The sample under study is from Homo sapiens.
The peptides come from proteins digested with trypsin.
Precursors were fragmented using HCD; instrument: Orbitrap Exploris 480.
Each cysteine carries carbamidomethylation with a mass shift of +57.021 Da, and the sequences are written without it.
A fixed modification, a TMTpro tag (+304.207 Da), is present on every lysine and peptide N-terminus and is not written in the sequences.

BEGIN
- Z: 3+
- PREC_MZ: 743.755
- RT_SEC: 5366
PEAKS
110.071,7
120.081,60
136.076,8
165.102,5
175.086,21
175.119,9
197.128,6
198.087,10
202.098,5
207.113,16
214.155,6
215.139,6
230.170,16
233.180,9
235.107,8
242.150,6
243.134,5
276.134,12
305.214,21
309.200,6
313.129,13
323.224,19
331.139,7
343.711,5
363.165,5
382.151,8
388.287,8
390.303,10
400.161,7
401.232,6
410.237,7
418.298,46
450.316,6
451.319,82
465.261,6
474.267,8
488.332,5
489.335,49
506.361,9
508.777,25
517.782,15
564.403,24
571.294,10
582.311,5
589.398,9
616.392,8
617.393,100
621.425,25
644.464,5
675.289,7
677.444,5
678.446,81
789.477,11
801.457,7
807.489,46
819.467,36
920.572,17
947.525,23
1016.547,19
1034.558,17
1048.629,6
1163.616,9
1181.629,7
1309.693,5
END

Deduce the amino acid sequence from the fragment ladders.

The precursor ion at m/z 743.755 carries charge 3+, so its neutral mass is 2228.243 Da.

The y ladder begins at 19.018 (water plus a proton) and is read from the C-terminus:
y1 451.319: +432.301 = K(+304.21)
y2 564.403: +113.084 = L/I
y3 621.425: +57.022 = G
y4 678.446: +57.021 = G
y5 807.489: +129.043 = E
y6 920.572: +113.083 = L/I
y7 1048.629: +128.057 = Q
Between the last y ion and the whole peptide (MH+): 1180.62 = a gap, left open

The b series goes from the N-terminus, and its starting value is a proton (1.007):
b1 418.298: +417.291 = L/I with the terminal +304.21
b2 489.335: +71.037 = A
b3 617.393: +128.058 = Q
b? 819.467: +202.074 = a gap (could be A + M, or D + S, in either order)
b? 947.525: +128.058 = Q
b? 1034.558: +87.033 = S
b? 1181.629: +147.071 = F
b? 1309.693: +128.064 = Q

What the steps support is LAQ<202.074>QSFQLEGGLK; they leave the rest open. Any L could be I.

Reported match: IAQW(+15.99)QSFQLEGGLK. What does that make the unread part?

202.074: W(+15.99), 202.074 by calculation
The peptide's calculated mass is 2228.245 Da.

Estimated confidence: 90%
Peak identities:
- y1 +K, 451.32
- y2 +L, 564.40
- y3 +G, 621.43
- y4 +G, 678.45
- y5 +E, 807.49
- y6 +L, 920.57
- y7 +Q, 1048.63
- b1 +I, 418.30
- b2 +A, 489.34
- b3 +Q, 617.39
- b4 +W(+15.99), 819.47
- b5 +Q, 947.53
- b6 +S, 1034.56
- b7 +F, 1181.63
- b8 +Q, 1309.69
- y5-18, 789.48
- b4-18, 801.46
- b6-18, 1016.55
- b7-18, 1163.62
- a1, 390.30
- a3, 589.40
- internal-SF-28, 207.11
- internal-QL-28, 214.16
- internal-LE-28, 215.14
- internal-SF, 235.11
- internal-QL, 242.15
- internal-LE, 243.13
- internal-FQ, 276.13
- internal-QW(+15.99), 331.14
- internal-QSF, 363.17
- immonium F, 120.08
- intact tag, 305.21